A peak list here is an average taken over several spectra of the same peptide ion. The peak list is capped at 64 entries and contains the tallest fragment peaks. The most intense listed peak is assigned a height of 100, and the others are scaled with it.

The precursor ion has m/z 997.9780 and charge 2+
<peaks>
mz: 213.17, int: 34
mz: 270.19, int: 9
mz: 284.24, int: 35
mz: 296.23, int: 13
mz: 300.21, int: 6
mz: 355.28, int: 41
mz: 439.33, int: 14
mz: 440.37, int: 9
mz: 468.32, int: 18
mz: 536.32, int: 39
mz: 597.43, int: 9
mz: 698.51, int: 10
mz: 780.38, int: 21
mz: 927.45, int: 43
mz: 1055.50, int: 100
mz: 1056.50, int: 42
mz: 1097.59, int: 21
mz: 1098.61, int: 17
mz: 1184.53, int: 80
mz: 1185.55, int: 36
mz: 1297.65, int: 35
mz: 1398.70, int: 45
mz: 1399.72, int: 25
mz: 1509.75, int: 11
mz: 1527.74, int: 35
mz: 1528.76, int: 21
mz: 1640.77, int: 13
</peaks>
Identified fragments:
536.32  y5
780.38  y7
927.45  y8
1055.50  y10
1184.53  y11
1297.65  y12
1398.70  y13
1527.74  y14
1640.77  y15
213.17  b2
284.24  b3
355.28  b4
468.32  b5
597.43  b6
698.51  b7
1509.75  y14-H2O
1056.50  y10 isotope
1185.55  y11 isotope
1399.72  y13 isotope
1528.76  y14 isotope
Putative peptide: IVAALETLEGAFEDC(+57.02)SGGR (confident, 99%)
PTMs: carbamidomethylation on C15
Elemental formula: C84H135N23O31S
Calculated mass: 1993.9415 Da
Explained intensity: 89%
Stretches of unproven order: I1-V2, G10-A11, E13-D14, C15-R19

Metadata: The sample originates from Zea mays. MS2 fragmentation method: HCD. Fragment tolerance: 0.5 m/z.